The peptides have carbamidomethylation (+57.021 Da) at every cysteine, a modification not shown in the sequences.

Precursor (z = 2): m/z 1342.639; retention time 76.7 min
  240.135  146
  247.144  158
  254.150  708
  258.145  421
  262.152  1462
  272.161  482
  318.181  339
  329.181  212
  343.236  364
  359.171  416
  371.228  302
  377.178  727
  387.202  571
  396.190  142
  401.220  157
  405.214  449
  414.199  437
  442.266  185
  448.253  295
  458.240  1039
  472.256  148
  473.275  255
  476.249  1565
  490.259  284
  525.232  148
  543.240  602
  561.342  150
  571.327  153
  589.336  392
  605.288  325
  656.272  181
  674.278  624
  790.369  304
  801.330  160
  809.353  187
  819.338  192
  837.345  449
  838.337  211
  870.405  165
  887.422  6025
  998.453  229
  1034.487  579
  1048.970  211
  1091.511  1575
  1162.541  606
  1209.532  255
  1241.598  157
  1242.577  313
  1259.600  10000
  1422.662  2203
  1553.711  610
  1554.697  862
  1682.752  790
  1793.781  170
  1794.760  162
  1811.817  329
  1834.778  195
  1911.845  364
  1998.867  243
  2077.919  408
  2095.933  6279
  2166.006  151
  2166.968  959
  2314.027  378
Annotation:
  262.152 y2 +SR
  377.178 y3 +D
  476.249 y4 +V
  605.288 y5 +E
  790.369 y7 +GQ
  887.422 y8 +P
  1034.487 y9 +F
  1091.511 y10 +G
  1162.541 y11 +A
  1259.600 y12 +P
  1422.662 y13 +Y
  1553.711 y14 +M
  1682.752 y15 +E
  1911.845 y17 +TQ
  1998.867 y18 +S
  2095.933 y19 +P
  2166.968 y20 +A
  2314.027 y21 +F
  1242.577 y23 2+ +AV
  272.161 b3 +ISA
  371.228 b4 +V
  589.336 b6 +FA
  359.171 y3-H2O
  458.240 y4-H2O
  870.405 y8-NH3
  1241.598 y12-H2O
  1793.781 y16-NH3
  2077.919 y19-H2O
  254.150 b3-H2O
  571.327 b6-H2O
  343.236 a4
  561.342 a6
  240.135 int SAV-H2O
  247.144 int VF
  258.145 int SAV
  318.181 int AVF
  405.214 int SAVF
  414.199 int PSTQ
  543.240 int PSTQE
  674.278 int PSTQEM
Best hit: ISAVFAPSTQEMYPAGFPGQEVDSR
Probability correct: 99%
Competing matches: -
Mods: none | Calculated mass: 2683.2588 Da | Bonds covered: 20 of 24 | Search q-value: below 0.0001 | Protein match: Pantoate--beta-alanine ligase (SMACR_03747, A0A8S8ZKS7) | Residues: 208-232 | Organism: Sordaria macrospora | Neutral mass: 2683.263 Da | Order taken from the database: I1-S2, T9-Q10, G19-Q20, S24-R25

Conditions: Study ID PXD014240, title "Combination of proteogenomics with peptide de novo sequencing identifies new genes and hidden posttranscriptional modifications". The biological source of the sample is Sordaria macrospora. Experimental condition: strain: R19027 (wild type); genotype: wild type; genome: PRJNA391581; material: mycelium; time: 7 days; medium: BMM liquid medium; method: trypsin digestion, pH 8. Digestion: trypsin.